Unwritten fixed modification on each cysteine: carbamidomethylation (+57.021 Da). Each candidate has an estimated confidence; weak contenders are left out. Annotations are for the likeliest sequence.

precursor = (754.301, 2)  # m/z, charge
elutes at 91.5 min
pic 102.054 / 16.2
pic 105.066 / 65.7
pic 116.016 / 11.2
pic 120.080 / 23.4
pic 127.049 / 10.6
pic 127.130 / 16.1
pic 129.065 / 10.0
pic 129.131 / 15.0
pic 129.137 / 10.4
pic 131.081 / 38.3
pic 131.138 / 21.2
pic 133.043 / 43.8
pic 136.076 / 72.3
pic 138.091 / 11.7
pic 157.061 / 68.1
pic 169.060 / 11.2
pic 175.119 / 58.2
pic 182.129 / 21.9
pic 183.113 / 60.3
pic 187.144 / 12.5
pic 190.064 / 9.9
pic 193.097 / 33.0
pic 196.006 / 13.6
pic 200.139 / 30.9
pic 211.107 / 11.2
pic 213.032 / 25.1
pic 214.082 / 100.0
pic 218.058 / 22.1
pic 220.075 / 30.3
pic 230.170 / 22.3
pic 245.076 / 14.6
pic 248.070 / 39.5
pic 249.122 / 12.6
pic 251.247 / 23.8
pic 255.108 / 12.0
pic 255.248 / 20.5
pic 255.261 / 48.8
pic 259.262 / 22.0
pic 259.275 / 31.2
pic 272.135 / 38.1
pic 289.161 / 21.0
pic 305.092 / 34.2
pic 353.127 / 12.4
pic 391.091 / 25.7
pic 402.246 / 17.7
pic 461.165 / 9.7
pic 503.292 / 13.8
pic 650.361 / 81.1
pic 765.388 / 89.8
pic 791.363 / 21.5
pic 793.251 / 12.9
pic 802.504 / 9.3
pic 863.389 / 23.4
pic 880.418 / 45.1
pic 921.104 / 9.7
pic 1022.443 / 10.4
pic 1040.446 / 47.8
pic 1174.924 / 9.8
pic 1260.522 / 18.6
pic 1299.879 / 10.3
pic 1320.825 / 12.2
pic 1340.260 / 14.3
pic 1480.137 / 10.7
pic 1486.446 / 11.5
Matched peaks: 175.119 y1 +R | 289.161 y2 +N | 402.246 y3 +I | 503.292 y4 +T | 650.361 y5 +F | 765.388 y6 +D | 880.418 y7 +N(+0.98) | 1040.446 y8 +C | 1260.522 y10 +GY | 248.070 b2 +SC | 305.092 b3 +G | 272.135 y2-NH3 | 863.389 y7-NH3 | 1022.443 y8-H2O | 220.075 a2 | 391.091 int. CN(+0.98)D | 120.080 imm F | 133.043 imm C(cam) | 136.076 imm Y
Top hit: SCGYCN(+0.98)DFTINR, 0.99
PTMs: deamidation on N6 | Elemental formula: C61H90N18O23S2 | Matched intensity: 42% | From protein: Metalloendopeptidase (MGAL_10B038792, A0A8B6CNH6) | Protein positions: 431-442 | Organism: Mytilus galloprovincialis | Order not fixed by the main ion series: S1-C2

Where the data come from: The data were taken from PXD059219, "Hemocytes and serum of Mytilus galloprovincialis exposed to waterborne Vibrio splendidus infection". The sample was taken from Mytilus galloprovincialis. Conditions of this sample: run type: fraction series; material: hemocytes; tmt mix: 5 control and 5 Vibrio splendidus infected pools; fraction: high pH fraction 1. The sample was digested using trypsin. The data come from LTQ Orbitrap Elite.